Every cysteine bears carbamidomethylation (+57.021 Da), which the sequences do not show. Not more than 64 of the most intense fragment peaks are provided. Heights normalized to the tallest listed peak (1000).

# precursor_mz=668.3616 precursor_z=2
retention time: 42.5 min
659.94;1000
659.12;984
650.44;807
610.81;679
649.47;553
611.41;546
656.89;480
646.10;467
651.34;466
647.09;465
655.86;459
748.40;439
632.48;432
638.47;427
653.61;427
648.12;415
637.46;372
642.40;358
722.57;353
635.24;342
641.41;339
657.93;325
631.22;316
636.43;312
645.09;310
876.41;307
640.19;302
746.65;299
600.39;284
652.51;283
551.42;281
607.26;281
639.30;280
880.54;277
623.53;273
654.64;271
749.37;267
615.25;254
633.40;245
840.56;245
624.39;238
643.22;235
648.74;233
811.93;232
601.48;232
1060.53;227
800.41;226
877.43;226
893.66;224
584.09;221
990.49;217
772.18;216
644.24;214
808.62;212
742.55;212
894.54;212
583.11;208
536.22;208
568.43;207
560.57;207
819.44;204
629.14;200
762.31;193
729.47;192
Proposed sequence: DTENKVLFLEK
Estimated probability: 0.99
Molecular formula: C60H98N14O20
Monoisotopic mass: 1334.7082 Da
Matched intensity: 20%
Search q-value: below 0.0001
Stretches of unproven order: F8-L9, E10-K11
Ions assigned: 536.22 y4, 560.57 y9++, 610.81 y10++, 649.47 y5, 659.12 precursor-H2O++, 748.40 y6, 749.37 y6 M+1, 800.41 b7, 876.41 y7, 990.49 y8, 1060.53 b9

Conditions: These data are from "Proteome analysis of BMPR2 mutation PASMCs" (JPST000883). Taxonomy: Mus musculus. Conditions of this sample: material: pulmonary artery smooth muscle cells; genotype: BMPR2 mutant, PERK conditional knockout; treatment: hypoxia. Cleaved with trypsin. Spectrometer: Orbitrap Fusion ETD. Low-resolution MS/MS; allow 0.5 m/z on fragment masses.